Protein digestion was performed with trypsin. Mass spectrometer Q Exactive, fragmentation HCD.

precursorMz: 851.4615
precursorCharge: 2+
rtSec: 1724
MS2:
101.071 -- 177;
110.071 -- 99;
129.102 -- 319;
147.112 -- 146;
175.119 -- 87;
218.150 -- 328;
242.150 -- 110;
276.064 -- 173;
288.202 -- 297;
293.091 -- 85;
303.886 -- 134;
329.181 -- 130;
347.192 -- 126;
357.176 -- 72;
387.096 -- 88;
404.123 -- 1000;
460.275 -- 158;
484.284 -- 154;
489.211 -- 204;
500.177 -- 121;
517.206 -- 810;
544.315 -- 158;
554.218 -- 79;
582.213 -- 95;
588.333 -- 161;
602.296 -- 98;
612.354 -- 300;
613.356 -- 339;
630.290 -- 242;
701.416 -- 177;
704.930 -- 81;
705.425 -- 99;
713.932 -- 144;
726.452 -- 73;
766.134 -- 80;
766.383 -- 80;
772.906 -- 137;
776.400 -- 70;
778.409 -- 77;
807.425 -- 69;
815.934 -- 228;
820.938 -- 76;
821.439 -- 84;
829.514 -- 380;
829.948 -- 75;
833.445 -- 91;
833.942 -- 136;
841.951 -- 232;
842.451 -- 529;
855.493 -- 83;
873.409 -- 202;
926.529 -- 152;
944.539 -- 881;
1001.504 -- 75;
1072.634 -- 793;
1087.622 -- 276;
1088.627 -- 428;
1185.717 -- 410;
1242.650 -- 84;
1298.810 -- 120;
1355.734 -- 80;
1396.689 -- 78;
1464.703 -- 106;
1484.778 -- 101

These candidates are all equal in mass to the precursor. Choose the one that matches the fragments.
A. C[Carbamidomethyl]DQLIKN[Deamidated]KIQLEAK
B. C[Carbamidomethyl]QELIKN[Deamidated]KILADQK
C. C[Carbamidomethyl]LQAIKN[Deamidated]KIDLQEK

A
Compare the matched b and y ions: 22 for A, 2 for B and 2 for C.

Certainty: 0.99
Fragment annotation: immonium Q at 101.071 | y1-H2O at 129.102 | y1 at 147.112 | y2 at 218.150 | QL internal at 242.150 | b2 at 276.064 | y3-H2O at 329.181 | y3 at 347.192 | DQL internal at 357.176 | b3-NH3 at 387.096 | b3 at 404.123 | y4 at 460.275 | a4 at 489.211 | b4-NH3 at 500.177 | b4 at 517.206 | y5 at 588.333 | a5 at 602.296 | b5 at 630.290 | y6 at 701.416 | y12-H2O++ at 704.930 | y12-NH3++ at 705.425 | y12++ at 713.932 | b13++ at 778.409 | y7 at 829.514 | precursor-H2O++ at 842.451 | b7 at 873.409 | y8-H2O at 926.529 | y8 at 944.539 | b8 at 1001.504 | y9 at 1072.634 | y10 at 1185.717 | b10 at 1242.650 | y11 at 1298.810 | b11 at 1355.734 | b12 at 1484.778